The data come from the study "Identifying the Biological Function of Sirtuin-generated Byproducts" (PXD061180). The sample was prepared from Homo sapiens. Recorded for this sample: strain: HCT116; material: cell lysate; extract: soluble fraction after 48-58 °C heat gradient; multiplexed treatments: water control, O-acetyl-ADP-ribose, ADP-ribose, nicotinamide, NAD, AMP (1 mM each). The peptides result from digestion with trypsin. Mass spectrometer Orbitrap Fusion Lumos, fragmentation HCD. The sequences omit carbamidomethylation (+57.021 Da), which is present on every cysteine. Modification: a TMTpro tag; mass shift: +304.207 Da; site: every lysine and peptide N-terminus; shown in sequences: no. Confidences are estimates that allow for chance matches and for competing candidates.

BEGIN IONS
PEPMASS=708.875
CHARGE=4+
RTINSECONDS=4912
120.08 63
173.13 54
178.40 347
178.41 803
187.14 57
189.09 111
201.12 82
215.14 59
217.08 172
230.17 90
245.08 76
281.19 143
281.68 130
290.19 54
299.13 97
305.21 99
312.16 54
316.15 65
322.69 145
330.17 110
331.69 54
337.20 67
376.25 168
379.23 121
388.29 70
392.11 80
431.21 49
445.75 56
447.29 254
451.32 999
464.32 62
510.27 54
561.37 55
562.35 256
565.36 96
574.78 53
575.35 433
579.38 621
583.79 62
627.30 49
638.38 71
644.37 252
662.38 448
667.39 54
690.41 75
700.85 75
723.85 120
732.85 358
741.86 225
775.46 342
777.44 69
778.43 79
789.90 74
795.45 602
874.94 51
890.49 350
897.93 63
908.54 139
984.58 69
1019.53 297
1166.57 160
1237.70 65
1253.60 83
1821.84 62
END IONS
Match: AAQSLDEM(ox)SQTITDLLSEQK (prob. 99%)
Labelled peaks: 451.32 y1, 579.38 y2, 290.19 y2 2+, 795.45 y4, 908.54 y5, 1237.70 y8, 376.25 b1, 447.29 b2, 575.35 b3, 662.38 b4, 775.46 b5, 890.49 b6, 1019.53 b7, 1166.57 b8, 1253.60 b9, 561.37 y2-H2O, 562.35 y2-NH3, 281.68 y2-NH3 2+, 690.41 y3-H2O, 777.44 y4-H2O, 778.43 y4-NH3, 667.39 y9-NH3 2+, 644.37 b4-H2O, 173.13 internal SL-CO, 187.14 internal TI-CO, 189.09 internal TD-CO, 201.12 internal SL, 215.14 internal TI, 217.08 internal TD, 245.08 internal DE, 312.16 internal ITD-H2O, 316.15 internal SLD, 330.17 internal ITD, 392.11 internal DEM(ox), 431.21 internal TITD, 305.21 whole tag